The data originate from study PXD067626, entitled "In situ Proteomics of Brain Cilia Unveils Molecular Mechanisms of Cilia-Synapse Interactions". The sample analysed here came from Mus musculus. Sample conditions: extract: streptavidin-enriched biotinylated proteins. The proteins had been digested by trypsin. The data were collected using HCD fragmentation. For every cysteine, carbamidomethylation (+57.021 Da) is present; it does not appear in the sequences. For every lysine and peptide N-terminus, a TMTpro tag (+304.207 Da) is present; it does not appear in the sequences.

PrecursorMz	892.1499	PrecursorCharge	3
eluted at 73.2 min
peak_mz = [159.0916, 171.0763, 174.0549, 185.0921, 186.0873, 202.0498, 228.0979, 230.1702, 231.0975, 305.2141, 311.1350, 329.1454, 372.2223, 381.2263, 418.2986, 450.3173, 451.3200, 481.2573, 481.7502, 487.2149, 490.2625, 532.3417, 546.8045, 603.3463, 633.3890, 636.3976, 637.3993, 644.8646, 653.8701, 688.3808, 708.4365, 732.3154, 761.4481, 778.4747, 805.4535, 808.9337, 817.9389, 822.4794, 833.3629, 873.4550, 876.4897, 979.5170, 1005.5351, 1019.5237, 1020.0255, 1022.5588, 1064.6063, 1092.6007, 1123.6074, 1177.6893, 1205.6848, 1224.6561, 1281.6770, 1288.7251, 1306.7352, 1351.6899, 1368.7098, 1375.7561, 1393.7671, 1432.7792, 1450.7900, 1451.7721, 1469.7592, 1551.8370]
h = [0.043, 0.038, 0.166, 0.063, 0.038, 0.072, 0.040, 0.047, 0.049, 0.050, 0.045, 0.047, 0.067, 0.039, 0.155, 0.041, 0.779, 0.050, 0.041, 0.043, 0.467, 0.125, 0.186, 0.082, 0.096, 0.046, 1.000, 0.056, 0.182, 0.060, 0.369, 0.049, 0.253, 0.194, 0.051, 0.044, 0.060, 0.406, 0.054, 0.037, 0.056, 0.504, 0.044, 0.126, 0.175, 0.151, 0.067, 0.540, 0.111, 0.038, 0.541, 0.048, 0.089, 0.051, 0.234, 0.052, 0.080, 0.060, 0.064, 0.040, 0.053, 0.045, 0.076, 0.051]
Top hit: INTQW(+31.99)LLTSGTTEANAWK
Probability: 90%
Formula: C107[13C]14H190N26[15N]4O37
Theoretical neutral mass: 2673.4259 Da
Source protein: Streptavidin (P22629)
Protein's organism: Streptomyces avidinii
Annotated peaks:
imm. W: 159.0916
int AN: 186.0873
int TE: 231.0975
intact tag: 305.2141
b1: 418.2986
y1: 451.3200
b2: 532.3417
b3: 633.3890
y2: 637.3993
y3: 708.4365
b4: 761.4481
y4-NH3: 805.4535
y4: 822.4794
y5-NH3: 876.4897
b5: 979.5170
y6-NH3: 1005.5351
y6: 1022.5588
a6: 1064.6063
b6: 1092.6007
y7: 1123.6074
a7: 1177.6893
b7: 1205.6848
y8: 1224.6561
y9: 1281.6770
b8-H2O: 1288.7251
b8: 1306.7352
y10-NH3: 1351.6899
y10: 1368.7098
b9-H2O: 1375.7561
b9: 1393.7671
b10-H2O: 1432.7792
b10: 1450.7900
y11: 1469.7592
b11: 1551.8370